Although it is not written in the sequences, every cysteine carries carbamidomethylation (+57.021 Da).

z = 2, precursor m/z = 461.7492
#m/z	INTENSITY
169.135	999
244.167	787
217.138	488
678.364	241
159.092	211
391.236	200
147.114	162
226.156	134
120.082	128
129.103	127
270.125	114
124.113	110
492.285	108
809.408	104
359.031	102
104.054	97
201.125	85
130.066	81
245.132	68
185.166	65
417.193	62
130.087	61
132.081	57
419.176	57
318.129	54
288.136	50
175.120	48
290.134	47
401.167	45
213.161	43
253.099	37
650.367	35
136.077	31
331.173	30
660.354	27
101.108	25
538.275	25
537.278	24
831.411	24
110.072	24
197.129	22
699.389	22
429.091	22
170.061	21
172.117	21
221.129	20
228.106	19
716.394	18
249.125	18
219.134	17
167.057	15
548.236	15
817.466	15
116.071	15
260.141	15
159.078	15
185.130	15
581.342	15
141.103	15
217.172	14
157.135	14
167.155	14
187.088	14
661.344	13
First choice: LMWTFPK (99%)
Modified residues: none | Cleavages seen: 6 of 6 | Protein: Large ribosomal subunit protein mL46 (CAALFM_C500820WA, Q59X93) | Order not shown by the fragments: none
Assigned peaks:
Imm-K: 101.108
Imm-M: 104.054
Imm-F: 120.082
y1-H2O: 129.103
y1-NH3: 130.087
y1: 147.114
Imm-W: 159.092
a2: 217.138
int(TF-CO): 221.129
y2-H2O: 226.156
y2: 244.167
b2: 245.132
int(TF): 249.125
int(WT-CO): 260.141
int(WT-H2O): 270.125
int(WT): 288.136
int(MW-CO): 290.134
int(MW): 318.129
y5-NH3(2+): 331.173
y3: 391.236
int(MWT-H2O): 401.167
int(MWT): 419.176
y4: 492.285
y5-H2O: 660.354
y5-NH3: 661.344
y5: 678.364
y6: 809.408

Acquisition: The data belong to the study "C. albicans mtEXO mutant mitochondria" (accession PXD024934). The sample was obtained from Candida albicans. Sample details: material: isolated mitochondria; extract: FASP trypsin digest. Cleavage enzyme: trypsin. Acquisition details: instrument LTQ Orbitrap Elite, fragmentation HCD.